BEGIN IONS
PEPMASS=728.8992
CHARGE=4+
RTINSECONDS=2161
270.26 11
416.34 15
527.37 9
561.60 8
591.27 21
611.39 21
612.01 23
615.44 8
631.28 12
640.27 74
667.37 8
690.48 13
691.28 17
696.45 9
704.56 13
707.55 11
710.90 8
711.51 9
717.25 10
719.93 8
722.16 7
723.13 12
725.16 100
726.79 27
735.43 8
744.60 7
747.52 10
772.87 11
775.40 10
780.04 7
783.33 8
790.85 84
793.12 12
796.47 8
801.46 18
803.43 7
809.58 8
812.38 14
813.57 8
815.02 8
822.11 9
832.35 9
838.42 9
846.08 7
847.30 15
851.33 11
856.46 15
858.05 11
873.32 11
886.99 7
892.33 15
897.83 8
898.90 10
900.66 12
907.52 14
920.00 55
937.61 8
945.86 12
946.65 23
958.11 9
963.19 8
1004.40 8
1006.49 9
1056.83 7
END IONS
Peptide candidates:
  VVAYSAVGC[Carbamidomethyl]DPTIMGIGPAPAIREVLKK [very high, 99%]
Modifications: carbamidomethylation on C9; Calculated monoisotopic mass: 2911.5664 Da; Mass error: +0.5 ppm; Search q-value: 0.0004; Source protein: 3-ketoacyl-CoA thiolase, mitochondrial (acaa-2, O45552); Position in protein: 277-304; Measured neutral mass: 2911.568 Da; Residues the ladder does not order: V1-A3, Y4-A6, D10-P11, G15-I16, G17-K28
Identified fragments:
725.16 y14^2
790.85 y15^2
640.27 y12^2
591.27 b6
847.30 y16^2
907.52 b9
690.48 b7
270.26 b3
747.52 b8
897.83 y17^2

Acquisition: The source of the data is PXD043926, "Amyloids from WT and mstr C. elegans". The sample was obtained from Caenorhabditis elegans. The sample: strain: N2; genotype: wild type; material: whole worms; time: young adult; extract: amyloid enrichment (water-recovered, NaCl-precipitated insoluble fraction). The digest was prepared with trypsin. The peptide ions were fragmented by HCD; the mass spectrometer was Orbitrap Fusion Lumos. The fragment scans are low resolution (about ±0.5 m/z).